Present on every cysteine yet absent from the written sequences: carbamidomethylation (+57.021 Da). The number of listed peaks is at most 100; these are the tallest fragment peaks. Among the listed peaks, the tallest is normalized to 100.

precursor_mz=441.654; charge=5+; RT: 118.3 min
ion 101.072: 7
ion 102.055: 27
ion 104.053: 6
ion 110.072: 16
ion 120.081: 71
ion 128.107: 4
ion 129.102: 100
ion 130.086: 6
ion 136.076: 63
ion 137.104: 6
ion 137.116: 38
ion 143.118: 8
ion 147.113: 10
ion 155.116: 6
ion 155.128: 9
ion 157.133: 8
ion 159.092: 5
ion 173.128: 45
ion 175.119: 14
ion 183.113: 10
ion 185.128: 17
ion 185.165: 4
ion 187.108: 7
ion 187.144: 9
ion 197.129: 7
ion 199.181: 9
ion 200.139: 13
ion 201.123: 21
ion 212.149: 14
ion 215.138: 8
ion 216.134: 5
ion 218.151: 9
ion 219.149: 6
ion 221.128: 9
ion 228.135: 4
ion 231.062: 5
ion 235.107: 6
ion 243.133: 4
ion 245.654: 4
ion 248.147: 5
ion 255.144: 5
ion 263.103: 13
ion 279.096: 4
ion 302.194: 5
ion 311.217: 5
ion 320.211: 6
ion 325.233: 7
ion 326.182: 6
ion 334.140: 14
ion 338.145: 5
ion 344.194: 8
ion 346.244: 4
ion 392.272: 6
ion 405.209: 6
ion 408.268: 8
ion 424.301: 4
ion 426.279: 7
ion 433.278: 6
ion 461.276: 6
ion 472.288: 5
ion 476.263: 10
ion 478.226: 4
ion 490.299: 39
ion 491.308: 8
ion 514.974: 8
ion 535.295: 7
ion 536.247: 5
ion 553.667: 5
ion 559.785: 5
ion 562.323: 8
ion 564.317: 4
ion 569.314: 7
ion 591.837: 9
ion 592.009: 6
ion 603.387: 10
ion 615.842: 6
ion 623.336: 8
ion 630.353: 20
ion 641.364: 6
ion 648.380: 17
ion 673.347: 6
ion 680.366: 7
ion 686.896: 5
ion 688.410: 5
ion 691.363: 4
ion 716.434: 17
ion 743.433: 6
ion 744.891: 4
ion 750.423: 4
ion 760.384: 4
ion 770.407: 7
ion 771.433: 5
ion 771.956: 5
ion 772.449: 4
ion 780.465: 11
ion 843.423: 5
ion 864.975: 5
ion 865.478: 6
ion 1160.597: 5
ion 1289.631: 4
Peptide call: LAKYN[Deamidated]QLLRIEEELGSKAK (confidence 0.70) or LAKYNQ[Deamidated]LLRIEEELGSKAK (confidence 0.25)
The site of the modification is ambiguous.
From protein: Alpha-enolase (ENO1, P06733)
Protein positions: 404-422
Taxon: Homo sapiens
Neutral mass: 2203.234 Da
Fragment assignments (best match): 101.072 is immonium Q; 102.055 is immonium E; 129.102 is y1-H2O; 130.086 is y1-NH3; 136.076 is immonium Y; 147.113 is y1; 157.133 is a2; 185.128 is b2; 200.139 is y2-H2O; 201.123 is y2-NH3; 218.151 is y2; 245.654 is y5²⁺; 302.194 is y6²⁺; 344.194 is int GSKA; 346.244 is y3; 433.278 is y4; 472.288 is y5-H2O; 490.299 is y5; 603.387 is y6; 630.353 is y11²⁺; 686.896 is y12²⁺; 743.433 is y13²⁺; 864.975 is y15²⁺; 865.478 is y15²⁺ iso1

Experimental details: The sample analysed here came from Homo sapiens. Sample conditions: material: breast tumour tissue (FFPE) spiked with super-SILAC mix. The digesting enzyme was trypsin. The fragmentation method was HCD.